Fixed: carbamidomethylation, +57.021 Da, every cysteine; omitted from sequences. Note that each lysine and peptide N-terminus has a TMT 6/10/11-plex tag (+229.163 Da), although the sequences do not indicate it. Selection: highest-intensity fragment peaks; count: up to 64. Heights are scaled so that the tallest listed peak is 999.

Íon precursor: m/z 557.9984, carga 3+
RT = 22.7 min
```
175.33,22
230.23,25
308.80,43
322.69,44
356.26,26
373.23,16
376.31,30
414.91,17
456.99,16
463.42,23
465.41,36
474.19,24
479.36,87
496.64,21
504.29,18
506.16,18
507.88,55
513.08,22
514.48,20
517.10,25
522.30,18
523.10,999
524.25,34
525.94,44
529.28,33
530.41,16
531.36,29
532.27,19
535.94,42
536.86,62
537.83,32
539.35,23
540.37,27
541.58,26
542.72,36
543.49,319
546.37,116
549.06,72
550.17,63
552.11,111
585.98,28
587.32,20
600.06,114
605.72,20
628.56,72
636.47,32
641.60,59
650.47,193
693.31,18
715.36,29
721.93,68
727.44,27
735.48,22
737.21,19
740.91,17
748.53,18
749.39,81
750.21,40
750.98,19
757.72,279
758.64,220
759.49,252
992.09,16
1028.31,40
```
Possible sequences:
1. GKPSEQLTPTR (confidence 0.99)
Mods: only the fixed ones; Elemental formula: C67[13C]8H128N18[15N]2O22; Calculated mass: 1670.9721 Da; Precursor error: +0.8 ppm; Intensity explained: 23%; Source protein: Genetic suppressor element 1 (GSE1, Q14687); Taxon: Homo sapiens; Measured neutral mass: 1670.973 Da
Interpreted peaks:
- b6++, 543.49
- b8++, 650.47
- b7++, 600.06
- prec-H2O+++, 552.11
- b5++, 479.36
- b10++, 749.39
- y6, 715.36
- y3-NH3, 356.26
- y4, 474.19
- y5, 587.32

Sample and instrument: Sample origin: Homo sapiens. For digestion, trypsin was used. Instrument and fragmentation method: Orbitrap Fusion, CID. Fragment masses are of low resolution, good to about 0.5 m/z.